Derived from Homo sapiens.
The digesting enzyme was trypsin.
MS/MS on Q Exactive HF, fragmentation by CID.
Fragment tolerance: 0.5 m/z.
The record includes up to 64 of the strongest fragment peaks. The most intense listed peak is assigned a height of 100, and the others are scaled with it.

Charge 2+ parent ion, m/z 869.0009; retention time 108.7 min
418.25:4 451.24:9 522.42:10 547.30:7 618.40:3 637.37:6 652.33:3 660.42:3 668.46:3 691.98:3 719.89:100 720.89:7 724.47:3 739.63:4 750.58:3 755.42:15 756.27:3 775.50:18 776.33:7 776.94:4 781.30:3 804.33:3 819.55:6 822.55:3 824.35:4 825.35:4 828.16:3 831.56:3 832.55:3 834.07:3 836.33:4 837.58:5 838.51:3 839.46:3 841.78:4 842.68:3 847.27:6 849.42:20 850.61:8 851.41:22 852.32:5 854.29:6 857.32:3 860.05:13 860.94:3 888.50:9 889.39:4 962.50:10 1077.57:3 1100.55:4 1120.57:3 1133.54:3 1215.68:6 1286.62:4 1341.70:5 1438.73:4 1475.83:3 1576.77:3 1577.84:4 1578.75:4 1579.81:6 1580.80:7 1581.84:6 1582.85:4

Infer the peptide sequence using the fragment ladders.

The precursor at m/z 869.0009 with charge 2+ has a neutral mass of 1735.987 Da.

y series, C-terminal end first, starting from the mass of water plus a proton (19.018):
y1 451.24: +432.22 = K(+304.21)
y2 522.42: +71.18 = A
y3 637.37: +114.95 = D
y5 849.42: +212.05 = a gap that could be D + P, or L/I + V
y6 962.50: +113.08 = L/I
y7 1077.57: +115.07 = D
Last y ion to whole peptide (MH+): 659.42 = a gap that this step does not resolve

The b series is read from the N-terminus and starts from a proton (1.007):
b1 418.25: +417.24 = L/I with the terminal +304.21
b2 547.30: +129.05 = E
b3 660.42: +113.12 = L/I
b4 775.50: +115.08 = D
b5 888.50: +113.00 = L/I
b7 1100.55: +212.05 = a gap that could be D + P, or L/I + V
b8 1215.68: +115.13 = D
b9 1286.62: +70.94 = A
The whole peptide (MH+ - H2O) lies 432.36 above the last b ion, matching K(+304.21)

These singly charged ions give only part of the sequence: [TMTpro]-LELDL(212.05 Da)DAK[TMTpro]. L = Leu or Ile.

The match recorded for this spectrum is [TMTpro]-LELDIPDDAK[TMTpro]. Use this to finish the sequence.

The gap of 212.05 is PD, calculated 212.080.
The whole peptide comes to 1735.985 Da, against 1735.987 measured.

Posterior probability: 99%
Annotation:
y5	849.42
b4	775.50
precursor-H2O++	860.05
y6	962.50
y2	522.42
y1	451.24
b5	888.50
y5 13C	850.61
b2	547.30
b4 13C	776.33
y3	637.37
b8	1215.68
b7	1100.55
b5 13C	889.39
b1	418.25
b9	1286.62
b3	660.42
y7	1077.57